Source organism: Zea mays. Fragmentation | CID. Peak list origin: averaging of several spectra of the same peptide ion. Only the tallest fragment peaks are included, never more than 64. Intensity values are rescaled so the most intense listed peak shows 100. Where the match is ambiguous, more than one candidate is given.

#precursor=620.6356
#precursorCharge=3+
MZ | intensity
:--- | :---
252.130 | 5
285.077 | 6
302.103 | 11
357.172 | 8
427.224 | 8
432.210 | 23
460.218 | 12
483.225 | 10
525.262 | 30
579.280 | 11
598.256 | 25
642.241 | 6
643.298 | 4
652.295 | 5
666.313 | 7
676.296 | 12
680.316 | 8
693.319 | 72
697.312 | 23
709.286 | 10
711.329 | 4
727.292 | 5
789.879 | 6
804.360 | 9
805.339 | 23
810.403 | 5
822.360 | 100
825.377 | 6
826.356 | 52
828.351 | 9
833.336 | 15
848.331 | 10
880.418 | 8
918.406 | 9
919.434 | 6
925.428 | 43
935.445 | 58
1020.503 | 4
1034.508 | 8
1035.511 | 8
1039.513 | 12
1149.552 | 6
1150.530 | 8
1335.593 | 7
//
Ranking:
* VEGPAAWDVLENFEQR (prob. 99%)
Theoretical neutral mass: 1858.8850 Da
Share of listed intensity explained: 69%
Bonds covered: 8 of 15
Order taken from the database: V1-A6, E14-R16
Peak labels: 432.210 [y3] | 579.280 [y4] | 693.319 [y5] | 822.360 [y6] | 935.445 [y7] | 1034.508 [y8] | 1149.552 [y9] | 1335.593 [y10] | 525.262 [b6] | 711.329 [b7] | 826.356 [b8] | 925.428 [b9] | 676.296 [y5-NH3] | 804.360 [y6-H2O] | 805.339 [y6-NH3] | 918.406 [y7-NH3] | 1020.503 [b10-H2O] | 302.103 [int WD] | 357.172 [int LEN] | 1035.511 [y8 13C]